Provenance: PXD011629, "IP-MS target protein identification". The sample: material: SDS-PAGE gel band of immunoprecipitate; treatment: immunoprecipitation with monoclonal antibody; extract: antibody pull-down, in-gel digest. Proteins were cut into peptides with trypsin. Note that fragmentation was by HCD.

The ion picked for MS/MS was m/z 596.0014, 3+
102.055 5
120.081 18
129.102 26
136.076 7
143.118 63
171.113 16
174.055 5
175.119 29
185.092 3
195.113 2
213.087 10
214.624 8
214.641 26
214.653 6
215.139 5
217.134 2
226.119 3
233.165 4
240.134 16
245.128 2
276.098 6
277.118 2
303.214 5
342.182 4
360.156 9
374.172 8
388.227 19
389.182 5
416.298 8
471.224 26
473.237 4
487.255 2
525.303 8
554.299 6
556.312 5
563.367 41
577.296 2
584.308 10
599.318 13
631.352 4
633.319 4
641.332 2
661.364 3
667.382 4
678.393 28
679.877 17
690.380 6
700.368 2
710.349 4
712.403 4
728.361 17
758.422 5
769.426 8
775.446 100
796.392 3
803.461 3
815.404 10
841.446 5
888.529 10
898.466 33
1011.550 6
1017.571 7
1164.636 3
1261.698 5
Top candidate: GIEKPPFELPDFIKR
ID confidence: 0.99
Molecular formula: C85H132N20O22; Monoisotopic mass: 1784.9825 Da; Mass error: -0.1 ppm; Share of listed intensity explained: 72%; Bonds covered: 12 of 14; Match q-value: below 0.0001
Assignments:
102.055 Imm-E
120.081 Imm-F
143.118 a2
171.113 b2
175.119 y1
185.092 int(PD-CO)
195.113 int(PP)
213.087 int(PD)
217.134 int(PF-CO)
245.128 int(PF)
277.118 int(FE)
303.214 y2
342.182 int(PPF)
360.156 int(PDF)
374.172 int(PFE)
388.227 y6 2+
416.298 y3
471.224 int(PPFE)
473.237 int(LPDF)
487.255 int(PFEL)
525.303 b5
563.367 y4
584.308 int(PPFEL)
631.352 y10 2+
661.364 y5-NH3
678.393 y5
679.877 y11 2+
758.422 y6-NH3
769.426 b7
775.446 y6
888.529 y7
898.466 b8
1011.550 b9
1017.571 y8
1164.636 y9
1261.698 y10